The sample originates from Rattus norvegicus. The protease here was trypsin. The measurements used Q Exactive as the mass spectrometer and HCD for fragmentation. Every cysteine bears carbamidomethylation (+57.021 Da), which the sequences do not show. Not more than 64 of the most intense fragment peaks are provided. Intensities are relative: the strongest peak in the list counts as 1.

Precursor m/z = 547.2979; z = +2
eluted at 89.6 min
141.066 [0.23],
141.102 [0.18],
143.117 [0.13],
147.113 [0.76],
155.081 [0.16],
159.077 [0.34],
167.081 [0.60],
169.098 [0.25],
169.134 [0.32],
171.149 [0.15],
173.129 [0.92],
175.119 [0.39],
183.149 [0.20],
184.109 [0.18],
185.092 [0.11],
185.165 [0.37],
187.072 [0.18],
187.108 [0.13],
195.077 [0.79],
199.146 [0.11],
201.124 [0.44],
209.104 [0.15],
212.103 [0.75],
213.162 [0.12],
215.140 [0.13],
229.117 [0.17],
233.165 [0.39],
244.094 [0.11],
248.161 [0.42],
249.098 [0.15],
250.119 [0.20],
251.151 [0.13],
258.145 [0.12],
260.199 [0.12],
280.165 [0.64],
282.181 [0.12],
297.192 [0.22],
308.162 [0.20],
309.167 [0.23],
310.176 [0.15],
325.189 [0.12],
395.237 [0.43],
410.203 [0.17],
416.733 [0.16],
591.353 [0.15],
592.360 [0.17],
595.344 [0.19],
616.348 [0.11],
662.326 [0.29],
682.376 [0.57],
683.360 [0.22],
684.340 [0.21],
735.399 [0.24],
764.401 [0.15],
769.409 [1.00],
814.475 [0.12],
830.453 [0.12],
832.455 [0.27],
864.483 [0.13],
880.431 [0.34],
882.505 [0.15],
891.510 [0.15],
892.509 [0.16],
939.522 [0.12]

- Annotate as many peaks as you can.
  y(1) +K = 147.113, y(2) +T = 248.161, y(5) +SIF = 595.344, y(6) +S = 682.376, y(7) +S = 769.409, y(8) +L = 882.505, y(9) +G = 939.522, b(1) +[Delta:H(2)C(2)]-Q = 155.081, b(2) +G = 212.103, b(3) +L = 325.189, y(8)-H2O = 864.483, b(2)-NH3 = 195.077, b(3)-NH3 = 308.162, a(2) = 184.109, a(3) = 297.192, internal GLS = 258.145

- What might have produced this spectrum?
  [Delta:H(2)C(2)]-QGLSSSIFTK [0.85]; another sequence or form [0.15]

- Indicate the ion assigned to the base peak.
  At m/z 769.409: y(7), corresponding to the last 7 residues (SSSIFTK), charge 1+.